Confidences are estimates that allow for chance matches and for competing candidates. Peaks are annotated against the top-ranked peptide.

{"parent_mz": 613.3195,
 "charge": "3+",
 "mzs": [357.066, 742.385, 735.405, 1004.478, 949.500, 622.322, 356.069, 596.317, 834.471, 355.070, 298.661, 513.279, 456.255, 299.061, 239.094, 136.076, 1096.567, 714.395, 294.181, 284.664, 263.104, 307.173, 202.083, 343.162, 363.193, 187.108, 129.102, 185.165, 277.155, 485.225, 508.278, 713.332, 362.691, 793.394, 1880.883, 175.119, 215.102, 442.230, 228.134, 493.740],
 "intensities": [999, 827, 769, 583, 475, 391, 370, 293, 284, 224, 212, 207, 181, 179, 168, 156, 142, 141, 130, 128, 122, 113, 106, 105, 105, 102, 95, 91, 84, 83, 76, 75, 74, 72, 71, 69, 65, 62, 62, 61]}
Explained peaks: 129.10 [y1-H2O] | 187.11 [internal DV-CO] | 215.10 [internal DV] | 228.13 [internal LN] | 263.10 [internal FD] | 277.16 [y2-NH3] | 294.18 [y2] | 298.66 [b6-H2O^2] | 343.16 [internal LND] | 362.69 [b7-H2O^2] | 442.23 [internal DVLN] | 456.26 [b4] | 493.74 [b9-H2O^2] | 508.28 [y4] | 513.28 [b5] | 596.32 [b6-H2O] | 622.32 [y5] | 735.41 [y6] | 742.39 [b7] | 834.47 [y7] | 949.50 [y8] | 1004.48 [b9] | 1096.57 [y9]
Rank 1: RAVEGTQFDVLNDVFK
Match probability: 99%
Formula: C82H128N22O26; Calculated monoisotopic mass: 1836.9370 Da; Share of listed intensity explained: 63%; Bond coverage: 9 of 15; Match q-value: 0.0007; Species: Pseudomonas aeruginosa; Precursor neutral mass: 1836.937 Da; Residues the ladder does not order: R1-E4, T6-Q7, D13-V14, F15-K16

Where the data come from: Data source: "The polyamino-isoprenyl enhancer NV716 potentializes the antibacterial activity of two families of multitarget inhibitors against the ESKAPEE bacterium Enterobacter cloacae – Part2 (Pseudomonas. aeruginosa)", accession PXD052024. Sample species: Pseudomonas aeruginosa BWHPSA046. The sample: strain: PAO1; material: total cell lysate; extract: streptavidin enrichment of desthiobiotin-clicked proteins. Protease used: trypsin. Spectrometer: Q Exactive Plus. The software merged each recognised isotope cluster into one peak at charge 1.